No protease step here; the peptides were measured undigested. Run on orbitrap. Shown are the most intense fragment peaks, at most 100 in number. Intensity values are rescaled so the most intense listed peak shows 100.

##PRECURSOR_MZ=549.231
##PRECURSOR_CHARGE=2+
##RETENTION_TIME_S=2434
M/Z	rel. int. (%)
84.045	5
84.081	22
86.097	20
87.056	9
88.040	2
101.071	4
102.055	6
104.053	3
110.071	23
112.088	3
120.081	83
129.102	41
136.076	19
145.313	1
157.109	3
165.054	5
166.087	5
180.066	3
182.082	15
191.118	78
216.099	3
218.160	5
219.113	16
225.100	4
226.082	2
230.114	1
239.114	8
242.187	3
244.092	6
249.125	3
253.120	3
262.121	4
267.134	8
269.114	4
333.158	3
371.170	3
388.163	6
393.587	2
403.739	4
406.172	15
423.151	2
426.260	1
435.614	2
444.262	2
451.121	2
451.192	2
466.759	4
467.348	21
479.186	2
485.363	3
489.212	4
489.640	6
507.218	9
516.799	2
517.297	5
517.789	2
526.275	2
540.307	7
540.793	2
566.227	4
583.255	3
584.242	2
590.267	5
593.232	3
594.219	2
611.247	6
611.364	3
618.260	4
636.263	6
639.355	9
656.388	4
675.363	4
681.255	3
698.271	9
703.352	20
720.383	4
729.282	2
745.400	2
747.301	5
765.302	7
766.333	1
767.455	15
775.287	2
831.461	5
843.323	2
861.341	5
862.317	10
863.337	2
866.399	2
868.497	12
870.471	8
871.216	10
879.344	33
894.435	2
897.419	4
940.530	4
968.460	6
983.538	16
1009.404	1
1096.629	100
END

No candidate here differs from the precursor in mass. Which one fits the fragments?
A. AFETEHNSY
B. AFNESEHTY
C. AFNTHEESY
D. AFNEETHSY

D
Looking at matched b and y ions, we get 4 for A, 6 for B, 6 for C and 9 for D.

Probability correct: 99%
What each peak is:
- 84.05: imm E-18
- 87.06: imm N
- 102.06: imm E
- 110.07: imm H
- 120.08: imm F
- 136.08: imm Y
- 182.08: y1
- 191.12: a2
- 219.11: b2
- 269.11: y2
- 333.16: b3
- 388.16: y3-18
- 406.17: y3
- 489.21: y4-18
- 507.22: y4
- 618.26: y5-18
- 636.26: y5
- 747.30: y6-18
- 765.30: y6
- 861.34: y7-18
- 862.32: y7-17
- 879.34: y7
- 1009.40: y8-17